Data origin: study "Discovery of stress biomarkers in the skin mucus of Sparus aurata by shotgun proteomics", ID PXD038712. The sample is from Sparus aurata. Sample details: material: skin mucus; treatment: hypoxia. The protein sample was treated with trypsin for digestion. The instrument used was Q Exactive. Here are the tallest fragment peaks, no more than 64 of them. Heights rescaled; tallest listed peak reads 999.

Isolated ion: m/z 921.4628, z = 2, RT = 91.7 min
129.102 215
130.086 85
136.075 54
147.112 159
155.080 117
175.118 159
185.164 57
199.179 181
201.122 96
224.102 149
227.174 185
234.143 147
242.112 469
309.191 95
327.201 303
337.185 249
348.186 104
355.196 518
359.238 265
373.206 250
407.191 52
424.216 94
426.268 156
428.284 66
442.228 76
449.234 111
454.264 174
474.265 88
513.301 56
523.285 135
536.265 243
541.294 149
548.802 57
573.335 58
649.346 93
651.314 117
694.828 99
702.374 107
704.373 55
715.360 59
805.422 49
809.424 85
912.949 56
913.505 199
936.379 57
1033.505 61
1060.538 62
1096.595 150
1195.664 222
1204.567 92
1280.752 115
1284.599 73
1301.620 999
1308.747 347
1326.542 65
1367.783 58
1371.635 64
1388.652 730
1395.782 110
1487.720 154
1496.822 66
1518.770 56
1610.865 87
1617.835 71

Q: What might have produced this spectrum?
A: PGSLVSPGNNNTMVDALR (very high)

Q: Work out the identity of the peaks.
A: {"155.080": "b(2)", "175.118": "y(1)", "201.122": "SL internal", "224.102": "b(3)-H2O", "242.112": "b(3)", "327.201": "a(4)", "337.185": "b(4)-H2O", "355.196": "b(4)", "359.238": "y(3)", "426.268": "a(5)", "454.264": "b(5)", "474.265": "y(4)", "513.301": "a(6)", "523.285": "b(6)-H2O", "541.294": "b(6)", "573.335": "y(5)", "651.314": "y(12)++", "694.828": "y(13)++", "704.373": "y(6)", "805.422": "y(7)", "912.949": "parent-NH3++", "1033.505": "y(9)", "1204.567": "y(11)", "1284.599": "y(12)-NH3", "1301.620": "y(12)", "1371.635": "y(13)-NH3", "1388.652": "y(13)", "1487.720": "y(14)"}

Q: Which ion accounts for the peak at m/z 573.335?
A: m/z 573.335, ion y(5), the last 5 residues (VDALR), charge 1+.

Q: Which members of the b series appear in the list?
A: b2, b3, b4, b5 and b6.

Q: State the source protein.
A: STAM binding protein b (STAMBP, A0A671U357), residues 249 to 266.

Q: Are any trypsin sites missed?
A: None present.